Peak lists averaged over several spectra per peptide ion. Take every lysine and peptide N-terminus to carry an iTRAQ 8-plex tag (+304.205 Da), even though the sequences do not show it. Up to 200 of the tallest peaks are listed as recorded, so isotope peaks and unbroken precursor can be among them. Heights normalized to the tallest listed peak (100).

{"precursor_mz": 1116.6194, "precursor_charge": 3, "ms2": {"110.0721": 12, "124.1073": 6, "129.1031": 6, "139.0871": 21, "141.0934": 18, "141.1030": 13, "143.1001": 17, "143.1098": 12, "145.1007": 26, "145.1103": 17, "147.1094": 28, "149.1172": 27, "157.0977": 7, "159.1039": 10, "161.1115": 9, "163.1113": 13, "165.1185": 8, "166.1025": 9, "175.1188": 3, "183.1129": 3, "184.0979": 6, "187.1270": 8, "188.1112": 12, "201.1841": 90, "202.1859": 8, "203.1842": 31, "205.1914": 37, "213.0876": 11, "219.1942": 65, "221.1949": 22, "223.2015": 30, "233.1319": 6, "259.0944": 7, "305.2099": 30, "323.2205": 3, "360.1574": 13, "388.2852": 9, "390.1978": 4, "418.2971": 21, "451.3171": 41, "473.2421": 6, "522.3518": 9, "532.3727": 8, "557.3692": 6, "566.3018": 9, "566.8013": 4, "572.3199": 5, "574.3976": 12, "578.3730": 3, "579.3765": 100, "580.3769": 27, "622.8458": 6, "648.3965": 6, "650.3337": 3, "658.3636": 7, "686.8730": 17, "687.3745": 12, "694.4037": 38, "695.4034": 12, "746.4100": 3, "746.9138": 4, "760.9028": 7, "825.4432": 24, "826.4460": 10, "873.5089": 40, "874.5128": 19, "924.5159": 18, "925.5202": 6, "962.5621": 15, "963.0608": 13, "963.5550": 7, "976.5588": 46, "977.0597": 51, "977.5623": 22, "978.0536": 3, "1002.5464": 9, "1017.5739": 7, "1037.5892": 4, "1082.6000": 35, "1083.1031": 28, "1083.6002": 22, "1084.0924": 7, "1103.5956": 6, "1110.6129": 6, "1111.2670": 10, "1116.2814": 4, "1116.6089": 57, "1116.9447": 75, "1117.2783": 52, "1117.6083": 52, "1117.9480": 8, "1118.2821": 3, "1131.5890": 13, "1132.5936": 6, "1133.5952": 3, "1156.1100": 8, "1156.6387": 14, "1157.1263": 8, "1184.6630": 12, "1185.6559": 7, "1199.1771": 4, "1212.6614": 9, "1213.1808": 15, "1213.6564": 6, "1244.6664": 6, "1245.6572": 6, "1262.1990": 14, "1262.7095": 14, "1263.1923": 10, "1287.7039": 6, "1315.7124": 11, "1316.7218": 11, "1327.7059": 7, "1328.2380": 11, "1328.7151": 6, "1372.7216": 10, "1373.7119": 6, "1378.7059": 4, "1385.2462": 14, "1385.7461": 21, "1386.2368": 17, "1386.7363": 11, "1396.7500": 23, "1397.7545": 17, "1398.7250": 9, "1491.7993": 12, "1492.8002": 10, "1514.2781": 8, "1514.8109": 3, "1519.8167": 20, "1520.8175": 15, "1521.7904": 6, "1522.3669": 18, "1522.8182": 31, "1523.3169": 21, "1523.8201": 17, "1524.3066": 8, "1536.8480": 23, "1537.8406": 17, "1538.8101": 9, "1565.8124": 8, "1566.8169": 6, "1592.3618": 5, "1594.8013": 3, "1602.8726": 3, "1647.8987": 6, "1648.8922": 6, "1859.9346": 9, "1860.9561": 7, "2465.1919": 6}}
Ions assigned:
mz,ion
305.2099,cleaved tag
360.1574,internal-PDF
418.2971,b1
451.3171,y1
473.2421,internal-PDFI
522.3518,y2
557.3692,b2-NH3
566.3018,b7 2+
566.8013,b7 2+ 13C
574.3976,b2
579.3765,y3
580.3769,y3 13C
622.8458,b8 2+
650.3337,y9 2+
658.3636,b9 2+
686.8730,b10 2+
687.3745,b10 2+ 13C
694.4037,y4
695.4034,y4 13C
825.4432,y5
826.4460,y5 13C
873.5089,b5
874.5128,b5 13C
924.5159,y6
925.5202,y6 13C
976.5588,b12 2+
977.0597,b12 2+ 13C
977.5623,b12 2+ 13C2
978.0536,b12 2+ 13C3
1002.5464,b6
1037.5892,y7
1082.6000,b14 2+
1083.1031,b14 2+ 13C
1083.6002,b14 2+ 13C2
1084.0924,b14 2+ 13C3
1103.5956,a7
1110.6129,precursor-H2O 3+
1116.6089,precursor 3+
1116.9447,precursor 3+ 13C
1117.2783,precursor 3+ 13C2
1117.6083,precursor 3+ 13C3
1131.5890,b7
1132.5936,b7 13C
1133.5952,b7 13C2
1156.1100,b15 2+
1184.6630,y8
1185.6559,y8 13C
1212.6614,b16 2+
1213.1808,b16 2+ 13C
1244.6664,b8
1245.6572,b8 13C
1262.1990,b17 2+
1262.7095,b17 2+ 13C
1263.1923,b17 2+ 13C2
1287.7039,a9
1315.7124,b9
1316.7218,b9 13C
1327.7059,b18 2+
1372.7216,b10
1373.7119,b10 13C
1378.7059,y10-H2O
1385.2462,b19 2+
1385.7461,b19 2+ 13C
1386.2368,b19 2+ 13C2
1386.7363,b19 2+ 13C3
1396.7500,y10
1397.7545,y10 13C
1491.7993,a11
1492.8002,a11 13C
1519.8167,b11
1520.8175,b11 13C
Likeliest peptide: IRPSDEELAGFKPDFIVMN(+0.98)GAK
Assignment confidence: 0.99
Other possibilities: nothing close
PTMs: deamidation on N19; Formula: C130[13C]21H243N36[15N]3O43S; Theoretical neutral mass: 3346.8363 Da; Bond coverage: 19 of 21; From protein: Phosphoenolpyruvate carboxykinase (ATP) (pckA, P22259); Residues: 153-174; Organism: Escherichia coli; Stretches of unproven order: P3-D5

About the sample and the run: Sample from Escherichia coli. Frag. method: HCD.